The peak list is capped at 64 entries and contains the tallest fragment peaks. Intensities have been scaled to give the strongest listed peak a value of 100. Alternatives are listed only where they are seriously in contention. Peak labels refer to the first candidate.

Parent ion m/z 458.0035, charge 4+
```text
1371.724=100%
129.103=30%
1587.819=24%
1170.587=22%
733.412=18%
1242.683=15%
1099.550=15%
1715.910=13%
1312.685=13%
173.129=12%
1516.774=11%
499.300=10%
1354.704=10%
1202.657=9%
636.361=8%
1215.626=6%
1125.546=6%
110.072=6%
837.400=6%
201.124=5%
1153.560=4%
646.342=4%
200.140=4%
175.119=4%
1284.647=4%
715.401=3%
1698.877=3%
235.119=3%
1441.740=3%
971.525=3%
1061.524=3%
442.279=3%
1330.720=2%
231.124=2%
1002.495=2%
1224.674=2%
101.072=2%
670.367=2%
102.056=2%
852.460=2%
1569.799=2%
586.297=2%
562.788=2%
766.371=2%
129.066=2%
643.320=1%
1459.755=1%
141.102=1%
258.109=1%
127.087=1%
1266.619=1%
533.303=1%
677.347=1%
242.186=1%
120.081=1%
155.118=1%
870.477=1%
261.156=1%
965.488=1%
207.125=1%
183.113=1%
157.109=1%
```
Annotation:
y1: 175.12
y4: 442.28
y5: 499.30
y6: 636.36
y7: 733.41
y8: 870.48
y11: 1202.66
y13: 1459.76
y14: 1516.77
y15: 1587.82
y16: 1715.91
b2: 242.19
y1-H2O: 157.11
y13-H2O: 1441.74
y15-H2O: 1569.80
y16-NH3: 1698.88
b12-H2O: 1312.69
int AGE: 258.11
imm(Q): 101.07
imm(E): 102.06
imm(H): 110.07
imm(F): 120.08
Potential peptides:
1. LKAGEQGFKHPHGPAVR: almost certain
Chemical formula: C82H129N27O21; Calculated monoisotopic mass: 1827.9856 Da; Backbone bonds with an ion: 11 of 16; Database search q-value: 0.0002; Organism: Acanthamoeba castellanii; Precursor neutral mass: 1827.985 Da

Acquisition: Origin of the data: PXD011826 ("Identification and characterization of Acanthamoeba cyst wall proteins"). Organism of origin: Acanthamoeba castellanii str. Neff. Recorded for this sample: strain: Neff; material: purified mature cyst walls. Digestion protease: trypsin.